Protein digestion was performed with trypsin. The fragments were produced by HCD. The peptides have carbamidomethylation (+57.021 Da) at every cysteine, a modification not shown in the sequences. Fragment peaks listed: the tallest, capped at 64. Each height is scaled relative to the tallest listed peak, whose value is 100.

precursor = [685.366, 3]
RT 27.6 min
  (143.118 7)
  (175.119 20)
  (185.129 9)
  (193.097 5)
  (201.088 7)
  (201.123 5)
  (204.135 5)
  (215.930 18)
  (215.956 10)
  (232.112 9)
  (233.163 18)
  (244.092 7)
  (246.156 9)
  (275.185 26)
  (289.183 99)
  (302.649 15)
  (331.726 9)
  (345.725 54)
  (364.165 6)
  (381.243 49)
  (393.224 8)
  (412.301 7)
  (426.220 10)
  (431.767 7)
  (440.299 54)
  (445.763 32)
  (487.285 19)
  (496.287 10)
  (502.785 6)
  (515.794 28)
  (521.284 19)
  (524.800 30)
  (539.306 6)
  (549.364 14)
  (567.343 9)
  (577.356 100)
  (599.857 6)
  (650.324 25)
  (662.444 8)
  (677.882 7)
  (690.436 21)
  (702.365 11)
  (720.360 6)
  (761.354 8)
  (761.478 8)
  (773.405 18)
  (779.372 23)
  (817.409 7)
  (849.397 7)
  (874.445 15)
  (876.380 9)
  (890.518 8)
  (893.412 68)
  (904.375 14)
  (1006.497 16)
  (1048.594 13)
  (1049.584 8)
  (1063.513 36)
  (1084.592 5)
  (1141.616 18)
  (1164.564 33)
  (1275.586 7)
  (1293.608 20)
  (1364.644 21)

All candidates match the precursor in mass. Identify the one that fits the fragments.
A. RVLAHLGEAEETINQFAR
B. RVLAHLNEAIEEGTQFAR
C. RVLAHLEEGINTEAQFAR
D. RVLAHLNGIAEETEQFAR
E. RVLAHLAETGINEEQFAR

Final answer: E, RVLAHLAETGINEEQFAR. For the b and y ions, the match counts are 10 for A, 11 for B, 10 for C, 11 for D and 24 for E.

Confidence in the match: high, 99%
Peak annotations: 577.356 (b5), 289.183 (b5++), 893.412 (y7), 345.725 (b6++), 440.299 (b4), 381.243 (b7++), 1063.513 (y9), 1164.564 (y10), 445.763 (b8++), 524.800 (b10++), 515.794 (b10-H2O++), 650.324 (y5), 779.372 (y6), 1364.644 (y12), 690.436 (b6), 1293.608 (y11), 175.119 (y1), 521.284 (y4), 487.285 (b9-H2O++), 1006.497 (y8), 549.364 (a5), 1048.594 (b10), 496.287 (b9++), 185.129 (internal LA), 876.380 (y7-NH3), 246.156 (y2), 662.444 (a6), 890.518 (b8), 393.224 (y3), 761.478 (b7), 761.354 (y6-H2O), 244.092 (internal NE), 1275.586 (y11-H2O), 201.088 (internal AE), 412.301 (a4)